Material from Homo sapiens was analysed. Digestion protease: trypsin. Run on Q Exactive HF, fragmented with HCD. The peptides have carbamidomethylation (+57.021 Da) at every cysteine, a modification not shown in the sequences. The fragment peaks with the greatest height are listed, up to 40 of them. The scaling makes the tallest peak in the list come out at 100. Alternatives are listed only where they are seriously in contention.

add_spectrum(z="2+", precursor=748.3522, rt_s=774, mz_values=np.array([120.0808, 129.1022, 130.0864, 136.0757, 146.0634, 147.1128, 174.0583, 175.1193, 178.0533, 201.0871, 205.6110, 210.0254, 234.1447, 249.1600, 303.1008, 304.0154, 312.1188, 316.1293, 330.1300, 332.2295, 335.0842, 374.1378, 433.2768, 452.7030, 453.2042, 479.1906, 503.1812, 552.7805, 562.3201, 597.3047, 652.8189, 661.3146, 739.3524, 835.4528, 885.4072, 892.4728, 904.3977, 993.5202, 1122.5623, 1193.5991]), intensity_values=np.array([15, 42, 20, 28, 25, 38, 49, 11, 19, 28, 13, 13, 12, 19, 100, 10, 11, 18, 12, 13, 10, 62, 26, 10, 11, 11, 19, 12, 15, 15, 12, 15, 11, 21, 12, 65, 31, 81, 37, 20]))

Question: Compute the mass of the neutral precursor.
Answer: M = (m/z − 1.00728) × 2 = 1494.690 Da.

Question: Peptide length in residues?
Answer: Residues: 14.

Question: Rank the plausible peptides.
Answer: [Acetyl]-MEAETGSSVETGKK (near certain)

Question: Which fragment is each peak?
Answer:
147.1128: y1 +K
332.2295: y3 +GK
433.2768: y4 +T
562.3201: y5 +E
835.4528: y8 +SSV
892.4728: y9 +G
993.5202: y10 +T
1122.5623: y11 +E
1193.5991: y12 +A
597.3047: y12 2+
174.0583: b1 +[Acetyl]-M
303.1008: b2 +E
374.1378: b3 +A
503.1812: b4 +E
129.1022: y1-H2O
130.0864: y1-NH3
552.7805: y11-H2O 2+
652.8189: y13-H2O 2+
146.0634: a1
739.3524: precursor-H2O 2+
201.0871: int(EA)
312.1188: int(EAE-H2O)
330.1300: int(EAE)

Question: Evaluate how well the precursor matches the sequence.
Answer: Calculated m/z: 748.3509; error: +1.8 ppm.

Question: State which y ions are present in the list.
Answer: y1, y3, y4, y5, y8, y9, y10, y11 and y12.

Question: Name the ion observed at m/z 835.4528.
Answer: m/z 835.4528 is due to y8, that is, the last 8 residues (SSVETGKK), charge 1+.